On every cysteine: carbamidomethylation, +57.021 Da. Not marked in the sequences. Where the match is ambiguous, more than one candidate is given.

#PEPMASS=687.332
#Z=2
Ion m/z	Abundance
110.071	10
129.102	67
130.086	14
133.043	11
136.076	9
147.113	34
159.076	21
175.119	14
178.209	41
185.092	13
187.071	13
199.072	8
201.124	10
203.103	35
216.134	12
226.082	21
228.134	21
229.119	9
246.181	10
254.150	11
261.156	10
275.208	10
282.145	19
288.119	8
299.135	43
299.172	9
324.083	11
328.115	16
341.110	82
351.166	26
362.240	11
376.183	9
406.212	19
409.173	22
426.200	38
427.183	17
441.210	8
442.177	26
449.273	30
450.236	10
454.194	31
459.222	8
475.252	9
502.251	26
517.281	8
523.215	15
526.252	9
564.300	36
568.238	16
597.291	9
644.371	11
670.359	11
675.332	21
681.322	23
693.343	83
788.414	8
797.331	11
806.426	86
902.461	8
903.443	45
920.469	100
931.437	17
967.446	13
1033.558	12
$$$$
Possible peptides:
  [Glu->pyro-Glu]-ENDLNLEDSSKK | very strong
PTMs: cyclisation to pyroglutamate on the N-terminus
Bond coverage: 10 of 11
Precursor neutral mass: 1372.649 Da
Peak labels: 920.47 = y8; 806.43 = y7; 693.34 = y6; 341.11 = b3; 129.10 = y1-18; 903.44 = y8-17; 426.20 = a4; 564.30 = y5; 147.11 = y1; 454.19 = b4; 449.27 = y4; 681.32 = b6; 226.08 = b2; 675.33 = y6-18; 228.13 = int(LN); 568.24 = b5; 130.09 = y1-17; 216.13 = int(SK); 1033.56 = y9; 362.24 = y3; 324.08 = b3-17; 201.12 = int(DL-28); 275.21 = y2; 229.12 = int(DL); 788.41 = y7-18; 902.46 = y8-18; 517.28 = y9(2+)

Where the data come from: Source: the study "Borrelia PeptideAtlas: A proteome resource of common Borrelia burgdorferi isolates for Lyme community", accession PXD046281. Organism of origin: Borreliella burgdorferi. Recorded for this sample: run type: fraction series; strain: B31-5A4; extract: total proteome, high pH reversed-phase fractionation; fraction: fraction 5.